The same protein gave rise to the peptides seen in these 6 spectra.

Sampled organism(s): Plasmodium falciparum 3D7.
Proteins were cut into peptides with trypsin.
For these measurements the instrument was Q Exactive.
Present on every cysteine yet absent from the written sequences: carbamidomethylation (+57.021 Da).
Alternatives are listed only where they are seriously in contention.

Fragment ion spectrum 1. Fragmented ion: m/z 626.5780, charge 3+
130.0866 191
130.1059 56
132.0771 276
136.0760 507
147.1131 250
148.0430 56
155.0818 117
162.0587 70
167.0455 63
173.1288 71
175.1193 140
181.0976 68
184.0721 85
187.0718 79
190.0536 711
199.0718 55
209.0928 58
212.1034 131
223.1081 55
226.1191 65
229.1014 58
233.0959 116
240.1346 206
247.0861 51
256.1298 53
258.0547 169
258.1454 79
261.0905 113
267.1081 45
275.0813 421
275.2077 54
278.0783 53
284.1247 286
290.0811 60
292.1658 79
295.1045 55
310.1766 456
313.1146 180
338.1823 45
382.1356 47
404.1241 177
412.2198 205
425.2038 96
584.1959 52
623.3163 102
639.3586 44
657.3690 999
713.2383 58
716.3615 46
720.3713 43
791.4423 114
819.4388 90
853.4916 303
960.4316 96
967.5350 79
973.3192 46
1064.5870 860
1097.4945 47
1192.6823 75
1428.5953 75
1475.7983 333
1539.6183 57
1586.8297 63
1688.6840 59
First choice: (+42.01)-M(+15.99)MESDEHDEYKDYK
Est. probability: 95%
Fragment annotation: b(1) = 190.05; imm. Y = 136.08; y(2) = 310.18; y(1) = 147.11; y(1)-NH3 = 130.09; y(3) = 425.20; y(7) = 960.43; y(2)-H2O = 292.17; y(11) = 1428.60; a(1) = 162.06; y(13) = 1688.68; y(12)-H2O = 1539.62; internal DEH = 382.14; y(8) = 1097.49; y(5) = 716.36

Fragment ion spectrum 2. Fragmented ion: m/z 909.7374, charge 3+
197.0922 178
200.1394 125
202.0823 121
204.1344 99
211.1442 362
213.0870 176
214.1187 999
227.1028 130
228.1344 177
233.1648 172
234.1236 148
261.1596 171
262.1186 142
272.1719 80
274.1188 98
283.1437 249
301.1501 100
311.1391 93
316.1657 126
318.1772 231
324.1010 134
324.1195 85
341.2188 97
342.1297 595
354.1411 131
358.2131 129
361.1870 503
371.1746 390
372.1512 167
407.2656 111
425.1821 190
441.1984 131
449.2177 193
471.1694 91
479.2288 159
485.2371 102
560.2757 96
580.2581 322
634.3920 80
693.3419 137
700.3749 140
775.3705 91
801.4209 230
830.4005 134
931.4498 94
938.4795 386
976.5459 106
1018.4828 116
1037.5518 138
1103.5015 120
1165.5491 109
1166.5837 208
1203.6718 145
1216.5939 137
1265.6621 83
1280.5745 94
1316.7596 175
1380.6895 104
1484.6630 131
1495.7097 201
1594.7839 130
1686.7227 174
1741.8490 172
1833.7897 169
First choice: VNFYCPLFSDGFDFSTHIMMNGK
Est. probability: 99%
Fragment annotation: b(2) = 214.12; b(3) = 361.19; internal CPL = 371.17; y(5) = 580.26; y(3) = 318.18; y(4) = 449.22; internal NFY = 425.18; b(2)-NH3 = 197.09; y(15) = 1686.72; y(16) = 1833.79; y(6) = 693.34; y(7) = 830.40; y(13) = 1484.66; internal PLF = 358.21; y(9) = 1018.48; y(10) = 1165.55; y(3)-NH3 = 301.15; y(2) = 204.13; internal PLFSD = 560.28; y(8) = 931.45; y(11) = 1280.57; internal FYC = 471.17

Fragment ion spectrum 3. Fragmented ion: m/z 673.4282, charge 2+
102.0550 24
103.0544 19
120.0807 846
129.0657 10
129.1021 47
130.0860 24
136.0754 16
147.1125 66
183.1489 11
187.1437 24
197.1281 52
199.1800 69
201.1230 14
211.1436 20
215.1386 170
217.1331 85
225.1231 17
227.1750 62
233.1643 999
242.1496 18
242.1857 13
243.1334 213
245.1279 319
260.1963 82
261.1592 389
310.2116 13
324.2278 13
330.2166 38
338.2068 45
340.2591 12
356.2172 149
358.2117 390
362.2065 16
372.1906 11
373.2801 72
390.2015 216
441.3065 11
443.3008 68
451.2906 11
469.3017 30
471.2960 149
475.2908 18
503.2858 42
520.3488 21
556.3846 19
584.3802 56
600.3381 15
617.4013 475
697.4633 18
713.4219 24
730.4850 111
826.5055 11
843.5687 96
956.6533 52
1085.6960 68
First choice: FIEIIIPFIIK
Est. probability: 99%
Fragment annotation: a(2) = 233.16; imm. F = 120.08; y(5) = 617.40; internal IPF = 358.21; b(2) = 261.16; internal PF = 245.13; b(3) = 390.20; internal IE = 243.13; internal IE-CO = 215.14; internal IIPF = 471.30; internal IEI = 356.22; y(6) = 730.49; y(7) = 843.57; internal PF-CO = 217.13; y(2) = 260.20; y(3) = 373.28; internal II-CO = 199.18; y(9) = 1085.70; y(1) = 147.11; internal II = 227.18; y(8) = 956.65; y(1)-H2O = 129.10; internal IEI-H2O = 338.21; b(4) = 503.29; internal IEII = 469.30; y(1)-NH3 = 130.09; imm. E = 102.06; y(4) = 520.35; internal IP = 211.14; a(4) = 475.29; internal IE-H2O = 225.12; a(3) = 362.21; y(2)-H2O = 242.19; internal IIP = 324.23; internal III = 340.26; b(7) = 826.51; internal IP-CO = 183.15; b(3)-H2O = 372.19

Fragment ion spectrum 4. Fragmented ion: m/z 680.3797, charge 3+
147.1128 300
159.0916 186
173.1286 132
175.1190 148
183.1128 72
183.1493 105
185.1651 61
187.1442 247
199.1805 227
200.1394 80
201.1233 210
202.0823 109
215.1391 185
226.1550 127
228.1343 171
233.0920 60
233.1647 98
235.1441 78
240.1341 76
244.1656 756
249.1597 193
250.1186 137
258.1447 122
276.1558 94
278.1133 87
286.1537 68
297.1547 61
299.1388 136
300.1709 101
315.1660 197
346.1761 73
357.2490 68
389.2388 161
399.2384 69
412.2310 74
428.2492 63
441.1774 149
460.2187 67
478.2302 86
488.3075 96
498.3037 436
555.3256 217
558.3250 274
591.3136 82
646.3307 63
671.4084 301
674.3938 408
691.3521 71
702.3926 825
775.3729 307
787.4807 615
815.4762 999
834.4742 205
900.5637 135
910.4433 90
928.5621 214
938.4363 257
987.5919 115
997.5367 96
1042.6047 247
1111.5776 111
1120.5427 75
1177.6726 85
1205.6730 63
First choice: RIIDGFLINYYISNIPK
Est. probability: 99%
Fragment annotation: b(7) = 815.48; b(6) = 702.39; y(2) = 244.17; a(7) = 787.48; b(4) = 498.30; a(6) = 674.39; y(6) = 671.41; y(1) = 147.11; y(5) = 558.33; b(9) = 1042.60; b(5) = 555.33; b(8) = 928.56; internal IS = 201.12; y(7) = 834.47; internal ISN = 315.17; internal IN = 228.13; internal NYY = 441.18; internal NY-CO = 250.12; a(8) = 900.56; internal IS-CO = 173.13; y(2)-H2O = 226.16; y(9) = 1111.58; internal SN = 202.08; y(8) = 997.54; internal NY = 278.11; internal YISN = 478.23; a(10) = 1177.67; internal IN-CO = 200.14; internal IS-H2O = 183.11; b(7)-H2O²⁺ = 399.24; y(3) = 357.25; internal ISNI = 428.25; b(10) = 1205.67; internal ISN-H2O = 297.15

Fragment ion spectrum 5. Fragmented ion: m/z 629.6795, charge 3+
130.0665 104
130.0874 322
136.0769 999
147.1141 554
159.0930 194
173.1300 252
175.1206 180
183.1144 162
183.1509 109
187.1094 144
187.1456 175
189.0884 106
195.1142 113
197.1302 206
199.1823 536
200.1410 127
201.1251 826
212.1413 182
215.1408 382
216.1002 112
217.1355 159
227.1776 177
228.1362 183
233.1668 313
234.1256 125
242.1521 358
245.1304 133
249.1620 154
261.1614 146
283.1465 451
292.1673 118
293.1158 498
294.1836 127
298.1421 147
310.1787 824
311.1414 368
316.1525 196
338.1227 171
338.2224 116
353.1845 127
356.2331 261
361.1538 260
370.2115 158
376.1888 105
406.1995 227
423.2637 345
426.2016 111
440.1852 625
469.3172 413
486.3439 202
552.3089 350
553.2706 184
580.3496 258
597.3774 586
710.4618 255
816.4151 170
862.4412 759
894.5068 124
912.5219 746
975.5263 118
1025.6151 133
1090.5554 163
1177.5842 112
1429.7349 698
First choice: KVQLQLSDIFYEIYK
Est. probability: 99%
Fragment annotation: imm. Y = 136.08; internal LS = 201.13; y(2) = 310.18; y(6) = 862.44; b(8) = 912.52; internal FYE = 440.19; b(5) = 597.38; y(1) = 147.11; internal YE = 293.12; internal FY-CO = 283.15; b(4) = 469.32; internal FY = 311.14; internal QL = 242.15; y(4) = 552.31; y(3) = 423.26; y(1)-NH3 = 130.09; internal IF-CO = 233.17; b(3) = 356.23; b(5)-NH3 = 580.35; b(6) = 710.46; internal LS-CO = 173.13; internal YEI = 406.20; internal LSD = 316.15; internal IFYE = 553.27; internal VQ = 228.14; y(8) = 1090.56; internal LS-H2O = 183.11; internal QLQ = 370.21; internal LSD-H2O = 298.14; internal IF = 261.16; b(9) = 1025.62; internal VQ-CO = 200.14; b(8)-H2O = 894.51; y(7) = 975.53; y(2)-H2O = 292.17; b(3)-H2O = 338.22; y(9) = 1177.58; internal DIF = 376.19

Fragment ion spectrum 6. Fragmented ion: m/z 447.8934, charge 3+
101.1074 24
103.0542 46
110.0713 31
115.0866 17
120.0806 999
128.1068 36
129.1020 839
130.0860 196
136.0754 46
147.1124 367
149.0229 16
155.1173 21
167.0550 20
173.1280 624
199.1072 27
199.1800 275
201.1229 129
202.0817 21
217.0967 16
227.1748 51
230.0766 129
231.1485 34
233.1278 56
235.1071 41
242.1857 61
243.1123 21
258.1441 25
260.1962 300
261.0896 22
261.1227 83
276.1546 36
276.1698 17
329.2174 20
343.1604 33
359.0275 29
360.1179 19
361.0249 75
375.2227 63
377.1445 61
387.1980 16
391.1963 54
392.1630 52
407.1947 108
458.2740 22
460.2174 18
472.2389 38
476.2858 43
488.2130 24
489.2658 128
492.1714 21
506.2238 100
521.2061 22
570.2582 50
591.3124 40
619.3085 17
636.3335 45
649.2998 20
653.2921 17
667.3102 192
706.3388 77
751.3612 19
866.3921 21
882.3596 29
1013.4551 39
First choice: SLKFDDFNDIK
Est. probability: 99%
Fragment annotation: imm. F = 120.08; y(1)-H2O = 129.10; a(2) = 173.13; y(1) = 147.11; y(2) = 260.20; y(1)-NH3 = 130.09; b(2) = 201.12; internal ND = 230.08; y(4) = 489.27; internal KFDD = 506.22; b(6) = 706.34; y(3) = 375.22; internal DFN = 377.14; y(2)-H2O = 242.19; internal KFD = 391.20; y(5) = 636.33; b(4) = 476.29; b(5) = 591.31; y(8) = 1013.46; y(4)-NH3 = 472.24; internal NDI = 343.16; imm. K = 101.11; b(4)-H2O = 458.27; internal DDFN = 492.17; y(7) = 866.39; internal ND-CO = 202.08; b(3) = 329.22; y(6) = 751.36; internal KF = 276.17; y(5)-NH3 = 619.31

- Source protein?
  Mediator of RNA polymerase II transcription subunit 14 (PF3D7_0709300, Q8IBZ6).